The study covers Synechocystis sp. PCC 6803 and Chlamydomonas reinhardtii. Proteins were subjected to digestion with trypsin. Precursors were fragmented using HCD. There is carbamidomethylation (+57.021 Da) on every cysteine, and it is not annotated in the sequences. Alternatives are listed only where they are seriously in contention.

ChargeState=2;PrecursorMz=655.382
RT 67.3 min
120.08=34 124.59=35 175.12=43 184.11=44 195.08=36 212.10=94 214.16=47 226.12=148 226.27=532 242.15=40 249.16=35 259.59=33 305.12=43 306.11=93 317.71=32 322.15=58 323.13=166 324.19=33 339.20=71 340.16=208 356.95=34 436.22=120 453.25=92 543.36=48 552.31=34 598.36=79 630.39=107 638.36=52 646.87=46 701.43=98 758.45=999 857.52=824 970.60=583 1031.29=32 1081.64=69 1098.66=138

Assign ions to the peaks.
y1 +R (175.12) | y5 (543.36) | y6 +S (630.39) | y7 +A (701.43) | y8 +G (758.45) | y9 +V (857.52) | y10 +L (970.60) | y11 +Q (1098.66) | y12^2+ +P (598.36) | b2 +NP (212.10) | b3 +Q (340.16) | b4 +L (453.25) | b5 +V (552.31) | y11-NH3 (1081.64) | b2-NH3 (195.08) | b3-H2O (322.15) | b3-NH3 (323.13) | b4-NH3 (436.22) | a2 (184.11) | precursor-NH3^2+ (646.87) | internal-QL-CO (214.16) | internal-PQ (226.12) | internal-QL (242.15) | internal-PQL (339.20)

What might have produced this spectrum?
NPQLVGASGVVLR 99%